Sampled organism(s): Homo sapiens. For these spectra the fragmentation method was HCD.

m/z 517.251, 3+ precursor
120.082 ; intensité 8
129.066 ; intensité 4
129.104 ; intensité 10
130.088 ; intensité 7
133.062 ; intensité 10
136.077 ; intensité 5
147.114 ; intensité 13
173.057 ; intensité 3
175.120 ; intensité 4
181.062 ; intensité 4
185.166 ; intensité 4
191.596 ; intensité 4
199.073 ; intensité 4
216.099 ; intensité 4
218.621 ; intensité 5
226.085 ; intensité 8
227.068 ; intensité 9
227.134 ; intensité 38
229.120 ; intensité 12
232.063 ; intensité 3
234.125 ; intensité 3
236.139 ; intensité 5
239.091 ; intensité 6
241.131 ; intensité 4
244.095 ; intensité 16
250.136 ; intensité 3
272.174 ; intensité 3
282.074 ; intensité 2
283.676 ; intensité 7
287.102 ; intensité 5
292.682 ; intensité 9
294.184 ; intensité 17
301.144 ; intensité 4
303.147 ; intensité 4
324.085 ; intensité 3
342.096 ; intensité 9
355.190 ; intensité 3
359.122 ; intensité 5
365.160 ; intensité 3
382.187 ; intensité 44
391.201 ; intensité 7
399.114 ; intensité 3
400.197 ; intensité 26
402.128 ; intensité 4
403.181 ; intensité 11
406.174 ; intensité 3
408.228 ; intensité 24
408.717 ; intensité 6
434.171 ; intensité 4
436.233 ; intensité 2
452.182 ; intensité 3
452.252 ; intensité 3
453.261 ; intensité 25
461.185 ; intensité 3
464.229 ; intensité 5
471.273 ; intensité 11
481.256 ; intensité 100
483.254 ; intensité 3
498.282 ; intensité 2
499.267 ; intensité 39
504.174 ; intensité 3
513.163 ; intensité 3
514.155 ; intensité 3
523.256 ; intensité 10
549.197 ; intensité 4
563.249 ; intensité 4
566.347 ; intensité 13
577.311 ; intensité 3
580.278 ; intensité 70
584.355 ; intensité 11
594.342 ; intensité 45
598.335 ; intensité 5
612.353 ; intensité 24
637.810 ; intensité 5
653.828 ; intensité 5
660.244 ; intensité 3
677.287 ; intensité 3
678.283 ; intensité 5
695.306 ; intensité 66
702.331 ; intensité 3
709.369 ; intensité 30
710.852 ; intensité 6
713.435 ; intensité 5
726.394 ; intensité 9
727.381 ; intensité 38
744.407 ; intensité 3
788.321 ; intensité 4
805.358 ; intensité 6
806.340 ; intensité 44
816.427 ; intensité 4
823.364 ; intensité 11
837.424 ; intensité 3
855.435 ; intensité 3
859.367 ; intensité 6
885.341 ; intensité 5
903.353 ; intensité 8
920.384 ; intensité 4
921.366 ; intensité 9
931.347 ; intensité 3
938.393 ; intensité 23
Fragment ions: 147.114 = y1 | 294.184 = y2 | 408.228 = y3 | 523.256 = y4 | 580.278 = y5 | 695.306 = y6 | 823.364 = y7 | 938.393 = y8 | 702.331 = b12²⁺ | 129.104 = y1-H2O | 130.088 = y1-NH3 | 391.201 = y3-NH3 | 563.249 = y5-NH3 | 678.283 = y6-NH3 | 805.358 = y7-H2O | 806.340 = y7-NH3 | 403.181 = y7-H2O²⁺ | 920.384 = y8-H2O | 921.366 = y8-NH3 | 461.185 = y8-NH3²⁺ | 287.102 = internal-GDN | 359.122 = internal-DQD | 402.128 = internal-DGDN | 434.171 = internal-GDNF | 120.082 = imm. F
Sequence: [+42.0106]-QTKVIDQDGDNFK
Probability correct: 90%
Mods: acetylation on the N-terminus
Molecular formula: C66H104N18O25
Theoretical neutral mass: 1548.7420 Da
Bond coverage: 8 of 12
Protein's organism: Homo sapiens
Residues the ladder does not order: Q1-I5